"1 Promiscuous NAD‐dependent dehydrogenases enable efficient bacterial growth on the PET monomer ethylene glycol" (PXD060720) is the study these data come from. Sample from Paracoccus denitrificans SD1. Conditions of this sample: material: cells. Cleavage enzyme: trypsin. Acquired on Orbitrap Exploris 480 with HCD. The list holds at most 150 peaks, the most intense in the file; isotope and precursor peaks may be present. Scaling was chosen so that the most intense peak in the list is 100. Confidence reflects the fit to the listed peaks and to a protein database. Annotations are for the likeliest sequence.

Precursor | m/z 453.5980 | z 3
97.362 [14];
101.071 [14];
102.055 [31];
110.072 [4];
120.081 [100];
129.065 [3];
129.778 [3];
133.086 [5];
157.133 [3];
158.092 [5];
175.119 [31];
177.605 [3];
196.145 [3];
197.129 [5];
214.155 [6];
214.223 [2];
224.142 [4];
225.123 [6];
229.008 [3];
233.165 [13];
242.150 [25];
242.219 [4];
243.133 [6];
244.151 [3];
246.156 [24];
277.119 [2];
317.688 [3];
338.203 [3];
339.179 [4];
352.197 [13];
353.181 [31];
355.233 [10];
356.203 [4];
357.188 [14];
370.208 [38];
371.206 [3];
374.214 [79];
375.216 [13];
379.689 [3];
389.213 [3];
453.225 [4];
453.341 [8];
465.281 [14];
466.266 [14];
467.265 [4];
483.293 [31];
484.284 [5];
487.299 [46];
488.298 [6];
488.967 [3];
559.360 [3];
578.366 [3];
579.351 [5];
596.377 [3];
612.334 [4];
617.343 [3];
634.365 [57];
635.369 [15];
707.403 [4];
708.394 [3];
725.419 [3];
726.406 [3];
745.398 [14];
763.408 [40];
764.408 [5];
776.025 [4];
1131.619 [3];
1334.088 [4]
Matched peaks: 175.119 [y(1) +R] | 246.156 [y(2) +A] | 374.214 [y(3) +Q] | 487.299 [y(4) +I] | 244.151 [y(4)^2] | 634.365 [y(5) +F] | 317.688 [y(5)^2] | 763.408 [y(6) +E] | 242.150 [b(2) +QI] | 370.208 [b(3) +Q] | 483.293 [b(4) +L] | 596.377 [b(5) +L] | 725.419 [b(6) +E] | 158.092 [y(1)-NH3] | 356.203 [y(3)-H2O] | 357.188 [y(3)-NH3] | 617.343 [y(5)-NH3] | 745.398 [y(6)-H2O] | 224.142 [b(2)-H2O] | 225.123 [b(2)-NH3] | 352.197 [b(3)-H2O] | 353.181 [b(3)-NH3] | 465.281 [b(4)-H2O] | 466.266 [b(4)-NH3] | 578.366 [b(5)-H2O] | 579.351 [b(5)-NH3] | 707.403 [b(6)-H2O] | 708.394 [b(6)-NH3] | 101.071 [a(1)] | 214.155 [a(2)] | 243.133 [internal LE] | 277.119 [internal EF] | 355.233 [internal IQL] | 102.055 [imm E] | 120.081 [imm F] | 375.216 [y(3) isotope] | 467.265 [b(4)-NH3 isotope] | 488.298 [y(4) isotope] | 635.369 [y(5) isotope] | 764.408 [y(6) isotope]
First choice: QIQLLEFIQAR (firm)
Formula: C62H103N17O17
Monoisotopic mass: 1357.7718 Da
Precursor error: +0.3 ppm
Cleavages seen: 9 of 10
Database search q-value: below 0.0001
Protein: LexA repressor (lexA, A1B3Z0)
Species: Paracoccus denitrificans
Neutral mass: 1357.772 Da